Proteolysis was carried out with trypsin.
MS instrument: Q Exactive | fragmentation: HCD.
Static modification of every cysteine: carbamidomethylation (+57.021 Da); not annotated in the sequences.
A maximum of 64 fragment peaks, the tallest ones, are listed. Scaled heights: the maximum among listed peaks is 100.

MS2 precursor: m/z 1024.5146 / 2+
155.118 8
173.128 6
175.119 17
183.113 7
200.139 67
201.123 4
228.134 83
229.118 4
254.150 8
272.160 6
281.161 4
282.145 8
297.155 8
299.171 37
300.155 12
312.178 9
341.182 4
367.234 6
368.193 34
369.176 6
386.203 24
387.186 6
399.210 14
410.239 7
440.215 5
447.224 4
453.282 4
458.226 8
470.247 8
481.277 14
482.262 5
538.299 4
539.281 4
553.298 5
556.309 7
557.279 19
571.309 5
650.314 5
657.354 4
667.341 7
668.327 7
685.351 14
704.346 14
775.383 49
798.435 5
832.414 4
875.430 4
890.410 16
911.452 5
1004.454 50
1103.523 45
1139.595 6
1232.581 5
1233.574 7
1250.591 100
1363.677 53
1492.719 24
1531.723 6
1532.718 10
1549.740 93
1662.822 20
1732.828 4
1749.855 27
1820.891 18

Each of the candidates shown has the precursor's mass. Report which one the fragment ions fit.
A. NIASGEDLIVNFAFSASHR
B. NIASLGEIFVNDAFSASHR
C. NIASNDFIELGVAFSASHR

The answer is NIASLGEIFVNDAFSASHR, option B.

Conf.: confident
Interpreted peaks: 1250.591 (y11), 1549.740 (y14), 228.134 (b2), 200.139 (a2), 1363.677 (y12), 1004.454 (y9), 775.383 (y7), 1103.523 (y10), 299.171 (b3), 368.193 (b4-H2O), 1749.855 (y16), 1492.719 (y13), 386.203 (b4), 1662.822 (y15), 557.279 (y5), 1820.891 (y17), 175.119 (y1), 890.410 (y8), 685.351 (b7), 481.277 (b5-H2O), 704.346 (y6), 399.210 (y3), 300.155 (LGE internal), 1532.718 (y14-NH3), 312.178 (y2), 282.145 (b3-NH3), 470.247 (y4), 254.150 (IAS-H2O internal), 556.309 (b6), 183.113 (SL-H2O internal), 1233.574 (y11-NH3), 668.327 (b7-NH3), 667.341 (b7-H2O), 387.186 (SLGE internal), 369.176 (b4-NH3), 173.128 (SL-CO internal), 272.160 (IAS internal), 1531.723 (y14-H2O), 1232.581 (y11-H2O), 482.262 (b5-NH3), 798.435 (b8), 201.123 (SL internal), 447.224 (GEIF internal), 875.430 (y16^2), 281.161 (b3-H2O), 657.354 (a7), 539.281 (b6-NH3), 538.299 (b6-H2O), 1732.828 (y16-NH3)